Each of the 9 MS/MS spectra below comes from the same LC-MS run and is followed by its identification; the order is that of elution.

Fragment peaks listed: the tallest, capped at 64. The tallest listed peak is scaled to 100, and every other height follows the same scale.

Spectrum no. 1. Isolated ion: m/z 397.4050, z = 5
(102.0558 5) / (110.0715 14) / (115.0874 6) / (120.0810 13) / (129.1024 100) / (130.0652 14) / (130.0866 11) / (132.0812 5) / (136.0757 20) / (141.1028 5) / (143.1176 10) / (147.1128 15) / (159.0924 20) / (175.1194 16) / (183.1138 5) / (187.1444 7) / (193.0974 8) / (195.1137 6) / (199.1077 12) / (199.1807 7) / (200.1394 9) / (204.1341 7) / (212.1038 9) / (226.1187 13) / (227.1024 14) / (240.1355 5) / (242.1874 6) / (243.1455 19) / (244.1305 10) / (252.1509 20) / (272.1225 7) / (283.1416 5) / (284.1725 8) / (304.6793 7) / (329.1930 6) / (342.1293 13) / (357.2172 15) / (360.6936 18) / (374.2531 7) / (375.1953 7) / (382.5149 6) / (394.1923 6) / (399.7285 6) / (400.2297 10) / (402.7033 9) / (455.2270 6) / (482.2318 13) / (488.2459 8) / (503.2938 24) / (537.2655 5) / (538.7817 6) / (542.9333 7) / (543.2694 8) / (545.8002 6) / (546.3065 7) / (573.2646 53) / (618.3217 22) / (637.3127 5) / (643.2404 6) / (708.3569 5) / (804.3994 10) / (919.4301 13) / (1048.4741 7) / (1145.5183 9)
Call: IKDPNAAKPEDWDERAK
Conf.: almost certain, 99%
Interpreted peaks:
m/z 102.0558: immonium E
m/z 129.1024: y1-18
m/z 130.0866: y1-17
m/z 147.1128: y1
m/z 159.0924: immonium W
m/z 200.1394: y2-18
m/z 242.1874: b2
m/z 243.1455: y4-18^2
m/z 252.1509: y4^2
m/z 283.1416: int(PNA)
m/z 342.1293: int(PED)
m/z 357.2172: b3
m/z 374.2531: y3
m/z 382.5149: y9^3
m/z 394.1923: y6-17^2
m/z 402.7033: y6^2
m/z 455.2270: int(KDPN)
m/z 503.2938: y4
m/z 542.9333: y14^3
m/z 543.2694: y14^3 M+1
m/z 573.2646: y9^2
m/z 618.3217: y5
m/z 637.3127: y10^2
m/z 643.2404: int(PEDWD)
m/z 708.3569: y12^2
m/z 804.3994: y6
m/z 919.4301: y7
m/z 1048.4741: y8
m/z 1145.5183: y9

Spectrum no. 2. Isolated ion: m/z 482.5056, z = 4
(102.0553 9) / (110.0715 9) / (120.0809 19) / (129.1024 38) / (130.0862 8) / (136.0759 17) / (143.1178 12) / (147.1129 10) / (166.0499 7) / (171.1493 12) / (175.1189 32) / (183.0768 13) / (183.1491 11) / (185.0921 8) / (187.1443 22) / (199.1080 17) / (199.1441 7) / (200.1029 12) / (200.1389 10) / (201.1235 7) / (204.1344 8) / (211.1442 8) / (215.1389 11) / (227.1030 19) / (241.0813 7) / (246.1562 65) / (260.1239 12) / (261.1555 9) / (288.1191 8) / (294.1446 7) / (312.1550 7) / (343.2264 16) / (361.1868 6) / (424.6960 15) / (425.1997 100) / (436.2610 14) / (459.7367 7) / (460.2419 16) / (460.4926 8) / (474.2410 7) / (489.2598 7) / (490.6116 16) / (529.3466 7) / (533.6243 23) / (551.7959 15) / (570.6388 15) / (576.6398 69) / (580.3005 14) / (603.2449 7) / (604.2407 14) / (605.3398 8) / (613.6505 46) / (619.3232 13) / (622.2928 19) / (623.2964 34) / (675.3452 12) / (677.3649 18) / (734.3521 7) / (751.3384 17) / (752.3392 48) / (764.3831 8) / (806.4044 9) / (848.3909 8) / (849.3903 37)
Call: AQEEAERLEADRVAALR
Conf.: almost certain, 99%
Interpreted peaks:
m/z 102.0553: immonium E
m/z 175.1189: y1
m/z 183.0768: b2-17
m/z 200.1029: b2
m/z 343.2264: y6^2
m/z 436.2610: y8^2
m/z 490.6116: y13^3
m/z 529.3466: y5
m/z 533.6243: y14^3
m/z 576.6398: y15^3
m/z 619.3232: y16^3

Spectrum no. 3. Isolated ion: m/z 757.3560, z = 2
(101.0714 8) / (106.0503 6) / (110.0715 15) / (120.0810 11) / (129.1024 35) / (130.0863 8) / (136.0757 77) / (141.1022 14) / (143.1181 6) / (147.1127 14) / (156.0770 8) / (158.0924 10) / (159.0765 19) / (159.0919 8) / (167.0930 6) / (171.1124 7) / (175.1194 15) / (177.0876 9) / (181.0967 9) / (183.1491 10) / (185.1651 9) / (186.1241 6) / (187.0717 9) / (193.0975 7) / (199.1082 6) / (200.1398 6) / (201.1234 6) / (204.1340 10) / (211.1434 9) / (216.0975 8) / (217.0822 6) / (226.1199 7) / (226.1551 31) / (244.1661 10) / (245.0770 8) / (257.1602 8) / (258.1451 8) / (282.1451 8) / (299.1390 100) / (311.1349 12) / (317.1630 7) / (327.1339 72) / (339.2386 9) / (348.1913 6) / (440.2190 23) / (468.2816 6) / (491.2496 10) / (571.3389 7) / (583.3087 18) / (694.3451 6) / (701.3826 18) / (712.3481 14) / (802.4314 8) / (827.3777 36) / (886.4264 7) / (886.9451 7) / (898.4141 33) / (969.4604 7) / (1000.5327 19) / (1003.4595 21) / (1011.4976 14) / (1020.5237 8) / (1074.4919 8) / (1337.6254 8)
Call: YYLAPKIEDEDAS
Conf.: highly likely, 90%
Interpreted peaks:
m/z 106.0503: y1
m/z 136.0757: immonium Y
m/z 159.0765: y2-18
m/z 177.0876: y2
m/z 299.1390: a2
m/z 327.1339: b2
m/z 339.2386: int(PKI)
m/z 348.1913: int(YLA)
m/z 440.2190: b3
m/z 468.2816: int(PKIE)
m/z 583.3087: int(PKIED)
m/z 712.3481: int(PKIEDE)
m/z 1003.4595: y9
m/z 1074.4919: y10
m/z 1337.6254: b11

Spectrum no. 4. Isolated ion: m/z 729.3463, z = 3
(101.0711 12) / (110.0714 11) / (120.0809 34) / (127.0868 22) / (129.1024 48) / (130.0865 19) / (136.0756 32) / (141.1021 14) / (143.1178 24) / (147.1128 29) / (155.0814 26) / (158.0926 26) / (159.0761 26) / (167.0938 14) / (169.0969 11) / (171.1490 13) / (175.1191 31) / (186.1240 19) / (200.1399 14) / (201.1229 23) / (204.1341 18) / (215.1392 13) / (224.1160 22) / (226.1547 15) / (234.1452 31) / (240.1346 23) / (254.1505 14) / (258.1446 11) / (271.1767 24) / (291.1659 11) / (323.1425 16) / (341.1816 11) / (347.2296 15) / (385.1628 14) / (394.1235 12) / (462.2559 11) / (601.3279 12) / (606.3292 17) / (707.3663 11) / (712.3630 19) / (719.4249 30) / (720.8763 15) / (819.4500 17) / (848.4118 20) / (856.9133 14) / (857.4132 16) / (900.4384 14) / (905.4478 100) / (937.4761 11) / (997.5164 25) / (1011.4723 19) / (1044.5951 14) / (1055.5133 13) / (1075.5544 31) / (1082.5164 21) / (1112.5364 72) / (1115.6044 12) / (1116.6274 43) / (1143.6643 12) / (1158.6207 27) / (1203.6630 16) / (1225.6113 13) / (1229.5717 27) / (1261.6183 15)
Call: GSLESPATDVFAYTEEGEKR
Conf.: highly likely, 90%
Interpreted peaks:
m/z 120.0809: immonium F
m/z 136.0756: immonium Y
m/z 158.0926: y1-17
m/z 175.1191: y1
m/z 240.1346: b3-18
m/z 258.1446: b3
m/z 848.4118: y7
m/z 856.9133: y15^2
m/z 857.4132: y15^2 M+1
m/z 900.4384: y16^2
m/z 1011.4723: y8
m/z 1082.5164: y9
m/z 1229.5717: y10

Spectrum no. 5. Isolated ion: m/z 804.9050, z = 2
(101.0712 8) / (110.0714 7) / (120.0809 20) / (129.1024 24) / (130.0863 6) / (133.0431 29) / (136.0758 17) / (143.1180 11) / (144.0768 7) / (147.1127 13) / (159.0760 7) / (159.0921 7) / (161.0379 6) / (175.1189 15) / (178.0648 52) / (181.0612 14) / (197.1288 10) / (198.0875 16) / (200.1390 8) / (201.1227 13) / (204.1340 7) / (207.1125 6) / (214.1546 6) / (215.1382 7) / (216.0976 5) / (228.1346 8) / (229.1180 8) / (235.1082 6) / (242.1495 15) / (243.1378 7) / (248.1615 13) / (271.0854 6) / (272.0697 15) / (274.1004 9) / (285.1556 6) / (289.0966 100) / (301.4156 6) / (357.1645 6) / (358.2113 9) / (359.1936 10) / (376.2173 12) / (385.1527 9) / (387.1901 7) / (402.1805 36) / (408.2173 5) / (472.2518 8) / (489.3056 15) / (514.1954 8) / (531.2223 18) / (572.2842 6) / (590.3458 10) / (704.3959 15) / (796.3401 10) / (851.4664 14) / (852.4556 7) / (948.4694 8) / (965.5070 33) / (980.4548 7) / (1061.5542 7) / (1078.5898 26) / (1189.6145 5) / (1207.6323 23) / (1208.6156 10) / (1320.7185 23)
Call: C[Carbamidomethyl]QLEINFNTLQTK
Conf.: almost certain, 99%
Interpreted peaks:
m/z 101.0712: immonium Q
m/z 120.0809: immonium F
m/z 129.1024: y1-18
m/z 130.0863: y1-17
m/z 133.0431: a1
m/z 147.1127: y1
m/z 197.1288: int(TL-18)
m/z 198.0875: int(NT-18)
m/z 200.1390: int(IN-28)
m/z 214.1546: int(QL-28)
m/z 215.1382: int(TL)
m/z 216.0976: int(NT)
m/z 228.1346: int(IN)
m/z 242.1495: int(QL)
m/z 248.1615: y2
m/z 271.0854: b2-18
m/z 272.0697: b2-17
m/z 289.0966: b2
m/z 358.2113: y3-18
m/z 359.1936: y3-17
m/z 376.2173: y3
m/z 385.1527: b3-17
m/z 402.1805: b3
m/z 489.3056: y4
m/z 514.1954: b4-17
m/z 531.2223: b4
m/z 590.3458: y5
m/z 704.3959: y6
m/z 851.4664: y7
m/z 948.4694: y8-17
m/z 965.5070: y8
m/z 1061.5542: y9-17
m/z 1078.5898: y9
m/z 1189.6145: y10-18
m/z 1207.6323: y10
m/z 1320.7185: y11

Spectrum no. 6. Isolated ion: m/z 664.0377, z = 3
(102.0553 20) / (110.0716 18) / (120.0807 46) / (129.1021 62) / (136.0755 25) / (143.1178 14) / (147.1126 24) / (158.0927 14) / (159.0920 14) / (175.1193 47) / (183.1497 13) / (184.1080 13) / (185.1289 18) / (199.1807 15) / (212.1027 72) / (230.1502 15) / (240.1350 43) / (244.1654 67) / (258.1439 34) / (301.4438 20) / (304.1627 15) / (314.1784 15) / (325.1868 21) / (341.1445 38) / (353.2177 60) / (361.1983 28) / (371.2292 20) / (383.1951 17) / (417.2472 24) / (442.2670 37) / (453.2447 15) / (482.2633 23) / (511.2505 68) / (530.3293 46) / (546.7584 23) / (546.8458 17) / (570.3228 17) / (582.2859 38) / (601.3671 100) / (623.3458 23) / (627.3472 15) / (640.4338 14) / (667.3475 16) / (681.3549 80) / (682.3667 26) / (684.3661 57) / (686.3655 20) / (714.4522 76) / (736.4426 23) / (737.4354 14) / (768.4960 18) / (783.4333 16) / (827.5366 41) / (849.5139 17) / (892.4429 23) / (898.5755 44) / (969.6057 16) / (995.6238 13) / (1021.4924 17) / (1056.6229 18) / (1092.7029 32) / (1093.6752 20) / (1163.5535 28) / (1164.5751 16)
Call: VPEGVAGAPNEAALLALLER
Conf.: almost certain, 99%
Interpreted peaks:
m/z 102.0553: immonium E
m/z 158.0927: y1-17
m/z 175.1193: y1
m/z 304.1627: y2
m/z 341.1445: int(PNE)
m/z 383.1951: b4
m/z 417.2472: y3
m/z 482.2633: b5
m/z 511.2505: int(PEGVAG)
m/z 530.3293: y4
m/z 601.3671: y5
m/z 681.3549: b8
m/z 714.4522: y6
m/z 827.5366: y7
m/z 892.4429: b10
m/z 898.5755: y8
m/z 969.6057: y9
m/z 1021.4924: b11
m/z 1163.5535: b13

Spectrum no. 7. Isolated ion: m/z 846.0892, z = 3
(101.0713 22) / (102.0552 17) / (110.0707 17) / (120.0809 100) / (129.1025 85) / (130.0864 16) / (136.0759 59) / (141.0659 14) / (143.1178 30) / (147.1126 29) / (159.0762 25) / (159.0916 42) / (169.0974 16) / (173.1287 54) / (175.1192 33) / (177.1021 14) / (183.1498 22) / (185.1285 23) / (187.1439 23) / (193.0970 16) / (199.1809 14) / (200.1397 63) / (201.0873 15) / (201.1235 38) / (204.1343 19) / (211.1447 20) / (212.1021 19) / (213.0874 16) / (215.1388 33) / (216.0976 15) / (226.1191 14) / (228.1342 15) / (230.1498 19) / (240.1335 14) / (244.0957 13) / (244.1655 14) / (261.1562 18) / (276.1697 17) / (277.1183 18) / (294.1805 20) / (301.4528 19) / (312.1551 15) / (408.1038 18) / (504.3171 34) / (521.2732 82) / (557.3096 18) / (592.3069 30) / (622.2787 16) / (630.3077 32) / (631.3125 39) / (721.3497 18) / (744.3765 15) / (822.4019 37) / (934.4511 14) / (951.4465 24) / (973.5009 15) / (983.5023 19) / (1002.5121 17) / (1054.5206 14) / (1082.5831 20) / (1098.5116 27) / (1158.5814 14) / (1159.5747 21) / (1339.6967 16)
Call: KLEWPLSEVAEGVFETEAPGGYK
Conf.: almost certain, 99%
Interpreted peaks:
m/z 102.0552: immonium E
m/z 120.0809: immonium F
m/z 129.1025: y1-18
m/z 130.0864: y1-17
m/z 136.0759: immonium Y
m/z 147.1126: y1
m/z 159.0916: immonium W
m/z 212.1021: int(PGG)
m/z 226.1191: int(APG)
m/z 521.2732: y5
m/z 557.3096: b4
m/z 592.3069: y6
m/z 721.3497: y7
m/z 822.4019: y8
m/z 951.4465: y9
m/z 983.5023: b8
m/z 1082.5831: b9
m/z 1098.5116: y10
m/z 1339.6967: b12

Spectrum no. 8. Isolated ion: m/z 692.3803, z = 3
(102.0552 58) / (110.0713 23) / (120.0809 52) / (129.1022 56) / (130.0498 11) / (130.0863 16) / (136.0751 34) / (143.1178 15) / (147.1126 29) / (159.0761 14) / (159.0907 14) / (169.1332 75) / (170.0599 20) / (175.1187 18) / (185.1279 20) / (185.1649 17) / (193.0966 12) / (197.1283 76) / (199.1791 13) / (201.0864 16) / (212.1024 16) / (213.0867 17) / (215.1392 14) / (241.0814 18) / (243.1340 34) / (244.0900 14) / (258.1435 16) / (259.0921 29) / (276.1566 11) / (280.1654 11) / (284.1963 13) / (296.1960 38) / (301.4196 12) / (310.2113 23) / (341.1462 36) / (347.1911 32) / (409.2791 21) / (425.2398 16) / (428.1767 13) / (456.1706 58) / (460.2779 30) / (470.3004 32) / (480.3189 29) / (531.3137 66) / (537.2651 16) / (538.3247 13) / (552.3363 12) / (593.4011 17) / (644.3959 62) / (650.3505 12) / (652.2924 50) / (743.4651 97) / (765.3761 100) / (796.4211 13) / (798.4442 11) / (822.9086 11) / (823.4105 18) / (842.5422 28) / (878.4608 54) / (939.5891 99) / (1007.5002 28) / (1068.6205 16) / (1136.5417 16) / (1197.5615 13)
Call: DPNEPVLLEEPVVLALAEK
Conf.: almost certain, 99%
Interpreted peaks:
m/z 102.0552: immonium E
m/z 129.1022: y1-18
m/z 130.0863: y1-17
m/z 147.1126: y1
m/z 169.1332: int(PV-28)
m/z 185.1279: int(LA)
m/z 197.1283: int(PV)
m/z 201.0864: int(AE)
m/z 212.1024: int(PN)
m/z 213.0867: b2
m/z 215.1392: int(LE-28)
m/z 241.0814: int(EE-18)
m/z 243.1340: int(LE)
m/z 244.0900: int(NE)
m/z 258.1435: y2-18
m/z 259.0921: int(EE)
m/z 276.1566: y2
m/z 284.1963: int(VLA)
m/z 296.1960: int(PVV)
m/z 310.2113: int(PVL)
m/z 341.1462: int(PNE)
m/z 347.1911: y3
m/z 409.2791: int(PVVL)
m/z 425.2398: int(EPVV)
m/z 428.1767: a4
m/z 456.1706: b4
m/z 460.2779: y4
m/z 470.3004: y9^2
m/z 480.3189: int(PVVLA)
m/z 531.3137: y5
m/z 537.2651: int(PNEPV)
m/z 552.3363: int(PVLLE)
m/z 593.4011: int(PVVLAL)
m/z 644.3959: y6
m/z 650.3505: int(PNEPVL)
m/z 652.2924: b6
m/z 743.4651: y7
m/z 765.3761: b7
m/z 842.5422: y8
m/z 878.4608: b8
m/z 939.5891: y9
m/z 1007.5002: b9
m/z 1068.6205: y10
m/z 1136.5417: b10

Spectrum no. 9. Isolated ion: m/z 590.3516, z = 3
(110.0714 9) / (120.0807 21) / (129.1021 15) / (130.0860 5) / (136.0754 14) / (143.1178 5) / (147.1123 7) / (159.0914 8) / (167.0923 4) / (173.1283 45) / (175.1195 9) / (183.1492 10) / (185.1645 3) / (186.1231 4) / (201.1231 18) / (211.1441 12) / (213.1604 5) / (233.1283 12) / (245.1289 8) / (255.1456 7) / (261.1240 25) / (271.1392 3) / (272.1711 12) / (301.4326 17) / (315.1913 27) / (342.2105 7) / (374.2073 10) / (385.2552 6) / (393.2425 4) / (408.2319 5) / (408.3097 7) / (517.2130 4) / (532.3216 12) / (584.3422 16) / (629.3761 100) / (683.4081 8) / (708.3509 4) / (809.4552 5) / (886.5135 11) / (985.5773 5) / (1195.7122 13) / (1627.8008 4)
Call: SLPYLPLVGSLPFLPR
Conf.: almost certain, 99%
Interpreted peaks:
m/z 120.0807: immonium F
m/z 136.0754: immonium Y
m/z 173.1283: a2
m/z 175.1195: y1
m/z 183.1492: int(LP-28)
m/z 185.1645: int(LV-28)
m/z 201.1231: b2
m/z 211.1441: int(LP)
m/z 213.1604: int(LV)
m/z 233.1283: int(PY-28)
m/z 245.1289: int(PF)
m/z 255.1456: y2-17
m/z 261.1240: int(PY)
m/z 272.1711: y2
m/z 315.1913: y5^2
m/z 374.2073: int(LPY)
m/z 385.2552: y3
m/z 532.3216: y4
m/z 584.3422: precursor-18^3
m/z 629.3761: y5
m/z 683.4081: int(PYLPLV)
m/z 886.5135: y8
m/z 985.5773: y9
m/z 1195.7122: y11

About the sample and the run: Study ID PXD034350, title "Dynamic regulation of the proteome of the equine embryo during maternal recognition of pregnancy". The origin of the sample is Equus caballus. Experimental condition: material: embryo (conceptus). Proteins were cut into peptides with trypsin. Note that the data were acquired on Q Exactive HF with HCD fragmentation.